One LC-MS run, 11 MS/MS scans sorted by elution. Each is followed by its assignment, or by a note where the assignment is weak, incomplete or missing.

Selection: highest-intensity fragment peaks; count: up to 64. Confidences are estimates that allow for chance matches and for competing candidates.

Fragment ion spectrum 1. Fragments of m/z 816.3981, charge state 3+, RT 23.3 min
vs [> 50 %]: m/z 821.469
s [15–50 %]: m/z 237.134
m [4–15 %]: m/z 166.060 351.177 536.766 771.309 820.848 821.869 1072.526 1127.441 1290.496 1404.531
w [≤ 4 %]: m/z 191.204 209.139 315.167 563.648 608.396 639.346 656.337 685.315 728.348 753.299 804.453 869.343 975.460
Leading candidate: unassigned
Measured neutral mass: 2446.172 Da

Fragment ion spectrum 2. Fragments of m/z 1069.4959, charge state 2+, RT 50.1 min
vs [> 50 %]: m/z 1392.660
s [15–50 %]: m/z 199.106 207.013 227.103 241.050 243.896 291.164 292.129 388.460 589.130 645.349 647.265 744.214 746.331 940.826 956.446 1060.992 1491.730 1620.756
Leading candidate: PEYQEVSTEEQREEISGK (confidence 90%)
Protein match: Hypoxia up-regulated protein 1 (HYOU1, Q9Y4L1) | Taxon: Homo sapiens | Measured neutral mass: 2136.977 Da | Cleavage: one end was not made by the enzyme
Fragment assignments: a2+ 199.106; b2+ 227.103; y3+ 291.164; YQ internal 292.129; b5+ 647.265; b6+ 746.331; y16++ 956.446; p-NH3++ 1060.992; y12+ 1392.660; y13+ 1491.730; y14+ 1620.756

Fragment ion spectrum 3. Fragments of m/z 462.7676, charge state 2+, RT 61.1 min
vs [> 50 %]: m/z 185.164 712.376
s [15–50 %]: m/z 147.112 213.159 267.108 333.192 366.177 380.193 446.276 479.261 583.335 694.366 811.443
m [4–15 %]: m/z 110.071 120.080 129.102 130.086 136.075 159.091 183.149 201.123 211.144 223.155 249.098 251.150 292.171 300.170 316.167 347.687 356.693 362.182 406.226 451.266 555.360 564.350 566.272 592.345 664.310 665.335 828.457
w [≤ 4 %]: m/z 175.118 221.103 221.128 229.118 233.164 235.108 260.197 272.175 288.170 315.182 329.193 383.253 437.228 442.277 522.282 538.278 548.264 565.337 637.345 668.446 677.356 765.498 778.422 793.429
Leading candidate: LVEHIWK (confidence 99%)
Protein match: Retinol-binding protein 3 (RBP3, P10745) | Taxon: Homo sapiens | Measured neutral mass: 923.521 Da | Cleavage: one end was not made by the enzyme
Fragment assignments: H immonium 110.071; y1-H2O+ 129.102; y1-NH3+ 130.086; y1+ 147.112; W immonium 159.091; a2+ 185.164; VE-CO internal 201.123; b2+ 213.159; HI-CO internal 223.155; VE internal 229.118; EH-H2O internal 249.098; HI internal 251.150; EH internal 267.108; IW-CO internal 272.175; y4++ 292.171; IW internal 300.170; y2-H2O+ 315.182; y2-NH3+ 316.167; y2+ 333.192; y5-H2O++ 347.687; y5++ 356.693; EHI-H2O internal 362.182; VEH internal 366.177; EHI internal 380.193; y6++ 406.226; HIW internal 437.228; y3+ 446.276; a4+ 451.266; b4+ 479.261; a5+ 564.350; EHIW internal 566.272; y4+ 583.335; b5+ 592.345; y5-H2O+ 694.366; y5+ 712.376; b6+ 778.422; y6-H2O+ 793.429; y6+ 811.443

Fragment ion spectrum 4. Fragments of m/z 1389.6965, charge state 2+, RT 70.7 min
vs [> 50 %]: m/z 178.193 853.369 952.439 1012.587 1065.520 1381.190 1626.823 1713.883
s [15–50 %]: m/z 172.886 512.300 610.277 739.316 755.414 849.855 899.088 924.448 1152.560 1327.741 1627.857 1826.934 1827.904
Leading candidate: unassigned
Measured neutral mass: 2777.378 Da

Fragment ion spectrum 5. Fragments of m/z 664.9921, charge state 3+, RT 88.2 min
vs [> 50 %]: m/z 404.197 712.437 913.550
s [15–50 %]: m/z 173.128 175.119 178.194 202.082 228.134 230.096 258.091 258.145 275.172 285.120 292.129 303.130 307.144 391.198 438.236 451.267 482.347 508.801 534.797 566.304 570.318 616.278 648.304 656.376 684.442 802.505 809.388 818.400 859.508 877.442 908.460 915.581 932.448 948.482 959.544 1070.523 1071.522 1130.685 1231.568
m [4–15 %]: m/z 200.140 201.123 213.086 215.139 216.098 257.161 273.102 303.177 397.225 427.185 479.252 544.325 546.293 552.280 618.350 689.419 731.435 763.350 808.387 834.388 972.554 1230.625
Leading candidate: RIVITEFGT(-h2o)C(cam)AFPDPC(cam)K (confidence 85%); other (confidence 15%)
Protein match: Retinoid isomerohydrolase (RPE65, Q16518) | Taxon: Homo sapiens | Measured neutral mass: 1991.954 Da
Fragment assignments: y2+ 307.144; y3+ 404.197; b4+ 482.347; y5+ 616.278; a6+ 684.442; b6+ 712.437; y6+ 763.350; y7+ 834.388; b7+ 859.508; b11+ 1230.625

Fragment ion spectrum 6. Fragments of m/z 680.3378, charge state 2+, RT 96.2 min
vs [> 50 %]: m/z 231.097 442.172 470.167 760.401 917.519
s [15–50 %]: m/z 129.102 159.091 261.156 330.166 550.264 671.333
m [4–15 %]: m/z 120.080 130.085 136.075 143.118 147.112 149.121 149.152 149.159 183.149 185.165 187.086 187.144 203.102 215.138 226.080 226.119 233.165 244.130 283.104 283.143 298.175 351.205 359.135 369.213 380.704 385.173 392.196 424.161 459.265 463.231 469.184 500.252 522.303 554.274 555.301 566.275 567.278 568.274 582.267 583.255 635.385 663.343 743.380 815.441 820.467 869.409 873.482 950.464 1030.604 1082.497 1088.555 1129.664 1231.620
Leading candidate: QN(deam)GWLPISAMNK (confidence 98%)
Protein match: NADH dehydrogenase [ubiquinone] flavoprotein 2, mitochondrial (NDUFV2, P19404) | Taxon: Homo sapiens | Measured neutral mass: 1358.661 Da
Fragment assignments: y1-H2O+ 129.102; y1-NH3+ 130.085; y1+ 147.112; W immonium 159.091; b2-H2O+ 226.080; y2-NH3+ 244.130; y2+ 261.156; b3-H2O+ 283.104; PIS internal 298.175; N(deam)GW internal 359.135; PISA internal 369.213; y7++ 380.704; y3+ 392.196; y4+ 463.231; b4-H2O+ 469.184; b4-NH3+ 470.167; PISAM internal 500.252; y5+ 550.264; b5-H2O+ 582.267; b5-NH3+ 583.255; y6+ 663.343; p-H2O++ 671.333; y7-NH3+ 743.380; y7+ 760.401; y8+ 873.482; b9-H2O+ 950.464; b10-NH3+ 1082.497; y11+ 1231.620

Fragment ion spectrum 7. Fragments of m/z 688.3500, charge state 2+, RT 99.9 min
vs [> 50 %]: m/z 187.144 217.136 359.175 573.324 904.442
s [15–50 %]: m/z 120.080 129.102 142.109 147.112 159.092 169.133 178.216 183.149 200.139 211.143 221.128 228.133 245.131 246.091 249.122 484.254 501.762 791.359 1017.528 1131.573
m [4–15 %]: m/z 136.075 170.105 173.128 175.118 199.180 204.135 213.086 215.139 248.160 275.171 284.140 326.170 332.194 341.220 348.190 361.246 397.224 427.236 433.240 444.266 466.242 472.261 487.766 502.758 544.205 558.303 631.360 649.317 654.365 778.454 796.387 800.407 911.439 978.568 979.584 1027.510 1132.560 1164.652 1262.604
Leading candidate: IMNLICDPDLTK (confidence 99%)
Protein match: Retinol dehydrogenase 5 (RDH5, Q92781) | Taxon: Homo sapiens | Measured neutral mass: 1374.685 Da
Fragment assignments: y1-H2O+ 129.102; y1+ 147.112; a2+ 217.136; b2+ 245.131; y2+ 248.160; PDL internal 326.170; NLI internal 341.220; b3+ 359.175; y3+ 361.246; a4+ 444.266; b4+ 472.261; y5+ 573.324; y7+ 791.359; y8+ 904.442; y9+ 1017.528; y10+ 1131.573; y11+ 1262.604

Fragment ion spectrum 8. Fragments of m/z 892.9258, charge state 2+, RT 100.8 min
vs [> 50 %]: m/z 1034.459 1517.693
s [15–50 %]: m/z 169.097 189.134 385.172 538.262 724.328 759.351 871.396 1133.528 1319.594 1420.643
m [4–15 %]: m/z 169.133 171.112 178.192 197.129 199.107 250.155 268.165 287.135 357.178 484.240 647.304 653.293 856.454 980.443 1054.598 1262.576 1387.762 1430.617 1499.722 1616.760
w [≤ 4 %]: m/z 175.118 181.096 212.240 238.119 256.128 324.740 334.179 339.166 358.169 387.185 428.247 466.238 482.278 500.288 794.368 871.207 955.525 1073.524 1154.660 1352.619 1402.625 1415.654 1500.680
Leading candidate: APVPTGEVYFADSFDR(me) (confidence 45%); APVPTGEVYFADSFD(me)R (confidence 45%)
Positional isomers that this scan does not fully resolve.
Protein match: Calnexin (CANX, P27824) | Taxon: Homo sapiens | Measured neutral mass: 1783.837 Da
Fragment assignments under the best match: b2+ 169.097; PV-CO internal 169.133; PT-CO internal 171.112; PT-H2O internal 181.096; y1+ 189.134; PV internal 197.129; PT internal 199.107; PTG-H2O internal 238.119; b3-H2O+ 250.155; PTG internal 256.128; b3+ 268.165; y2-NH3+ 287.135; PTGE internal 385.172; PTGEV internal 484.240; y4+ 538.262; PTGEVY internal 647.304; y5+ 653.293; y6+ 724.328; y13++ 759.351; y7+ 871.396; y8+ 1034.459; y9+ 1133.528; y10+ 1262.576; y11+ 1319.594; y12-H2O+ 1402.625; y12+ 1420.643; y13-NH3+ 1500.680; y13+ 1517.693; y14+ 1616.760

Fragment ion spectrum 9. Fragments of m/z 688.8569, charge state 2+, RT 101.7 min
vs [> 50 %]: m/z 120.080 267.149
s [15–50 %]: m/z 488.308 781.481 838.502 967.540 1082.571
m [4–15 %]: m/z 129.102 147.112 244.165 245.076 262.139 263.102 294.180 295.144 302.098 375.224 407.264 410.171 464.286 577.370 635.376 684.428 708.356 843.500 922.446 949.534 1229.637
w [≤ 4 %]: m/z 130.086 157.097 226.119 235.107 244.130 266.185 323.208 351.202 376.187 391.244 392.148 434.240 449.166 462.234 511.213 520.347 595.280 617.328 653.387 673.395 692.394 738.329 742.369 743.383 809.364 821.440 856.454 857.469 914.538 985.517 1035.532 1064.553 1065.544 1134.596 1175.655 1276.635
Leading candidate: FFDEGPPVLLDK (confidence 99%)
Protein match: Retinol-binding protein 3 (RBP3, P10745) | Taxon: Homo sapiens | Measured neutral mass: 1375.699 Da | Cleavage: one end was not made by the enzyme
Fragment assignments: F immonium 120.080; y1-H2O+ 129.102; y1-NH3+ 130.086; y1+ 147.112; FD-CO internal 235.107; y2-H2O+ 244.130; DE internal 245.076; y2+ 262.139; FD internal 263.102; a2+ 267.149; PPV internal 294.180; b2+ 295.144; DEG internal 302.098; GPPV internal 351.202; y3+ 375.224; y7++ 391.244; PPVL internal 407.264; b3+ 410.171; FDEG internal 449.166; y4+ 488.308; PPVLL internal 520.347; PPVLLD internal 635.376; y6+ 684.428; y7+ 781.481; y8+ 838.502; y9-H2O+ 949.534; y9+ 967.540; y10-H2O+ 1064.553; y10-NH3+ 1065.544; y10+ 1082.571; y11+ 1229.637

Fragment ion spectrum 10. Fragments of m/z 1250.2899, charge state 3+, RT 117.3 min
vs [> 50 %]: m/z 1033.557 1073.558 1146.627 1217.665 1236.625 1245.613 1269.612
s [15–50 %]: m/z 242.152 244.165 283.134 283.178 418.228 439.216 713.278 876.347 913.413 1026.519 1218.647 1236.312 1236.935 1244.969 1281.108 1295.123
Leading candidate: FGSADNIAHLKDPLEDGPPEEAARALSGSATLVSSPK via the M+1 peak (confidence 50%); FGSADN(deam)IAHLKDPLEDGPPEEAARALSGSATLVSSPK (confidence 10%); other (confidence 40%)
The extra dalton could be deamidation or an isotope peak.
Measured neutral mass: 3747.848 Da (M+1 peak)
Fragment assignments under the best match: y2+ 244.165; y4+ 418.228; b9+ 913.413; b10+ 1026.519; y11+ 1033.557; y12+ 1146.627; y13+ 1217.665; b12+ 1269.612

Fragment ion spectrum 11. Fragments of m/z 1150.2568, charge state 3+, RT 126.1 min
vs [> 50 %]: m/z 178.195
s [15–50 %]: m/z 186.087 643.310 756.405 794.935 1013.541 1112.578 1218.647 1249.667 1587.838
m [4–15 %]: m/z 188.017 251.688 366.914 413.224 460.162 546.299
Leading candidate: GQVSEGGQLRSIN(deam)GELYAPLQHVSAVLPGGAADR via the M+1 peak (confidence 50%); other (confidence 50%)
Measured neutral mass: 3447.749 Da (M+1 peak)
Fragment assignments: b2+ 186.087; y7+ 643.310; y8+ 756.405; y11+ 1013.541; y24++ 1218.647; y13+ 1249.667; y16+ 1587.838

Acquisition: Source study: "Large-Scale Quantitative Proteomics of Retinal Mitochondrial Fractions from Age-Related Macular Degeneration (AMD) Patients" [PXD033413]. Origin (species): Homo sapiens. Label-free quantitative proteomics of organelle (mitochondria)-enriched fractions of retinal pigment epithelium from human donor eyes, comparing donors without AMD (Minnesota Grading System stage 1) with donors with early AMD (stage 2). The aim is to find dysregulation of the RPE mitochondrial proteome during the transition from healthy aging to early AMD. Sample conditions: material: retinal pigment epithelium, organelle-enriched fraction; clinical group: early AMD (Minnesota Grading System stage 2). Proteins were cut into peptides with trypsin. MS/MS acquired on Orbitrap Fusion Lumos.